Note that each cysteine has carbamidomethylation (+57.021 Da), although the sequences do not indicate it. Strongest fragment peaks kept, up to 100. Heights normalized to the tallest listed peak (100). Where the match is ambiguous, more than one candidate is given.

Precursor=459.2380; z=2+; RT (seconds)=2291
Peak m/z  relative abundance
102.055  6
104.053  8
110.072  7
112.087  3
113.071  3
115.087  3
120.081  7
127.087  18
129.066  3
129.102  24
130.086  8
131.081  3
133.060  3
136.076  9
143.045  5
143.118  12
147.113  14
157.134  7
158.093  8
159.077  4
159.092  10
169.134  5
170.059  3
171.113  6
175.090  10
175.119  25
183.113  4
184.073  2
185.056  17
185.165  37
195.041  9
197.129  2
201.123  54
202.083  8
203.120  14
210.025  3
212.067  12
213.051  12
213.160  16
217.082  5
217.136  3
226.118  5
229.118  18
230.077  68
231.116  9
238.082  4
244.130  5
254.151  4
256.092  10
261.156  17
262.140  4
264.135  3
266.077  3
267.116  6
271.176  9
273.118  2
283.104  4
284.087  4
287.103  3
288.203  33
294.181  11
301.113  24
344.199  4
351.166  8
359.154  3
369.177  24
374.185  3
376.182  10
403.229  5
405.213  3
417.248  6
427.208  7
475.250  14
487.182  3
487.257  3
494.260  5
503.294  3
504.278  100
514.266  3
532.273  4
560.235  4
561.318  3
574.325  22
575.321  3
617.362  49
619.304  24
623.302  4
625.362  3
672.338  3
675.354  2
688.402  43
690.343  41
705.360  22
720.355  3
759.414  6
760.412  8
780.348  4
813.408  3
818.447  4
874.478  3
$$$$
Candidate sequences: {"DNAISELR": "99%"}
Modifications: none
Chemical formula: C37H64N12O15
Theoretical neutral mass: 916.4614 Da
Matched intensity: 38%
Bond coverage: 6 of 7
Neutral mass: 916.461 Da
Order taken from the database: D1-N2
Peak assignments: 504.278 (y4), 230.077 (b2), 617.362 (y5), 688.402 (y6), 288.203 (y2), 175.119 (y1), 301.113 (b3), 212.067 (b2-18), 213.051 (b2-17), 271.176 (y2-17), 202.083 (a2), 158.093 (y1-17), 102.055 (imm E), 417.248 (y3), 244.130 (y4-17^2), 283.104 (b3-18), 284.087 (b3-17), 487.257 (y4-17), 112.087 (imm R-17), 273.118 (a3)

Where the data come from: Proteins were proteolysed with trypsin. Measured on Q Exactive (HCD).